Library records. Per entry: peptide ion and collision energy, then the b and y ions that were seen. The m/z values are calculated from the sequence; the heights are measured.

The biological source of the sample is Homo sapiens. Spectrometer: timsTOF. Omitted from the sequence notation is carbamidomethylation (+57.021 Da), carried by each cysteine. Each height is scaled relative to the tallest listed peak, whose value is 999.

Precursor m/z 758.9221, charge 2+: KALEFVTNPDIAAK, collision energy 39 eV
589.3344	933	b5
614.3508	512	y6
688.4028	999	b6
728.3937	380	y7
789.4505	966	b7
829.4414	107	y8
903.4935	339	b8
928.5098	347	y9
1075.5782	537	y10
1115.5731	669	b10

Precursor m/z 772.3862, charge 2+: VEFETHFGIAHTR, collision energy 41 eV
376.1867	783	b3
413.2256	897	y3
484.2627	386	y4
505.2293	999	b4
597.3467	613	y5
606.2770	897	b5
654.3682	511	y6
743.3359	829	b6
801.4366	681	y7
890.4043	636	b7
938.4955	568	y8
1039.5432	204	y9
1315.6542	579	y11

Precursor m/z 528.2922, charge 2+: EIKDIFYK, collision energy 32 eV
310.1761	186	y2
371.2289	478	b3
457.2445	999	y3
486.2558	150	b4
570.3286	194	y4
685.3555	454	y5
746.4083	213	b6
813.4505	411	y6
926.5346	138	y7

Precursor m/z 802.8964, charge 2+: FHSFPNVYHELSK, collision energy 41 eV
285.1346	999	b2
347.2289	425	y3
372.1666	537	b3
476.2715	283	y4
519.2350	440	b4
613.3304	507	y5
730.3307	328	b6
776.3937	276	y6
829.3992	522	b7
875.4622	515	y7
989.5051	350	y8
992.4625	425	b8
1086.5579	343	y9
1129.5214	388	b9
1233.6262	619	y10
1258.5640	492	b10

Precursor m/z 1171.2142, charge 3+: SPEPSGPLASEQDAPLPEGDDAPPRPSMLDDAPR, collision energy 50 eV
555.2409	530	b6
769.3750	752	y14^2
1001.4720	707	y9
1166.5474	327	y22^2
1366.6121	530	b14
1374.1324	610	y26^2
1652.7697	999	y15

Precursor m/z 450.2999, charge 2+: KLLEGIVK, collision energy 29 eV
246.1812	770	y2
355.2704	397	b3
484.3130	999	b4
545.3293	879	y5
654.4185	349	b6
658.4134	541	y6
771.4975	759	y7

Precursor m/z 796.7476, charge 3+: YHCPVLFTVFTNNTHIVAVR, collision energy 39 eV
301.1295	775	b2
345.2245	472	y3
347.7216	666	y6^2
444.2929	550	y4
461.1602	837	b3
557.3770	891	y5
559.2786	713	b9^2
636.3464	999	y11^2
657.2814	782	b5
685.8806	395	y12^2
694.4359	581	y6
795.4835	480	y7
917.4338	852	b7
964.5413	581	y17^2
972.9749	225	b16^2
1044.5566	480	y18^2
1117.5499	395	b9
1124.6171	457	y10

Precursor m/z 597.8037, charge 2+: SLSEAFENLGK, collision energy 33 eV
317.2183	530	y3
488.2351	999	b5
635.3035	385	b6
707.3723	614	y6
778.4094	373	y7
907.4520	891	y8
994.4840	662	y9

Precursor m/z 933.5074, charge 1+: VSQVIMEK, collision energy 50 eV
276.1554	162	y2
407.1959	641	y3
414.2347	512	b4
520.2800	593	y4
527.3188	520	b5
619.3484	999	y5
658.3593	349	b6
747.4069	439	y6
787.4019	162	b7
834.4390	837	y7

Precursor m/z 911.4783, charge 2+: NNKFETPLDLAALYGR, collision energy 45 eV
357.1881	397	b3
504.2565	291	b4
508.2878	192	y4
633.2991	291	b5
650.3621	337	y6
734.3468	569	b6
763.4461	284	y7
878.4730	999	y8
1088.6099	476	y10
1189.6576	390	y11

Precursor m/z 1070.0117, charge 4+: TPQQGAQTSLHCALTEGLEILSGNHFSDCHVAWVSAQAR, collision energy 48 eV
532.2838	219	y5
575.2860	742	b11^2
583.2834	276	b6
655.3013	761	b12^2
690.8199	86	b13^2
700.3304	466	y12^2
747.3619	999	b14^2
812.3897	771	b8
817.3806	809	y14^2
862.4070	942	b16^2
885.9101	647	y15^2
888.4686	466	y8
947.4598	714	b18^2
971.4423	447	y17^2
1012.5058	495	b10
1014.9583	742	y18^2
1068.5232	619	b20^2
1071.5004	809	y19^2
1128.0424	666	y20^2
1249.1057	676	y22^2
1277.6165	638	y23^2
1322.6428	666	b25^2
1493.7166	228	b14
1564.7374	590	y28^2

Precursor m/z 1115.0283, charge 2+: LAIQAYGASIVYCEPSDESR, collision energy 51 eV
660.3715	859	b6
690.3053	639	y6
788.4301	999	b8
875.4622	629	b9
979.3785	490	y8
1142.4419	390	y9
1241.5103	350	y10
1441.6263	290	y12